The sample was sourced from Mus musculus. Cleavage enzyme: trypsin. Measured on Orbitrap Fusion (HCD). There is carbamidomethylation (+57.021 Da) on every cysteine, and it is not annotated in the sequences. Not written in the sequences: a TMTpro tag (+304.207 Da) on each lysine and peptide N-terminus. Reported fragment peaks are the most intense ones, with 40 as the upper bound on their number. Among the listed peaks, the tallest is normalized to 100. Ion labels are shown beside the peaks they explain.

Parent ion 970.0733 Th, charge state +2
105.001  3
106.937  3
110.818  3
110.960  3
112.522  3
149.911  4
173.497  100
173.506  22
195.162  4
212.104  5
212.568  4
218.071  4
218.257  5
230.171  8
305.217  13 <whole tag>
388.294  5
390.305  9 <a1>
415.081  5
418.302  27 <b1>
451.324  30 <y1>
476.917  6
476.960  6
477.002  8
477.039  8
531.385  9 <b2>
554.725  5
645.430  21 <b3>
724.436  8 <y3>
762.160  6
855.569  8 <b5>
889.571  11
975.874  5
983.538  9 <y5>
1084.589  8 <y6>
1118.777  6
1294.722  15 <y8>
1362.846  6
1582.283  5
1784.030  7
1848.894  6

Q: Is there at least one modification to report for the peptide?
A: No modifications to list.

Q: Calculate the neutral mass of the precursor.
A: Taking the proton mass 1.00728 off the m/z and then multiplying by 2 gives 1938.132 Da.

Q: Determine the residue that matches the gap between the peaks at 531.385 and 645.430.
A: They sit 114.045 apart, and that matches asparagine (N) (residue mass 114.043).

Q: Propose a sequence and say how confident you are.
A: IINPITMQCIK (confident)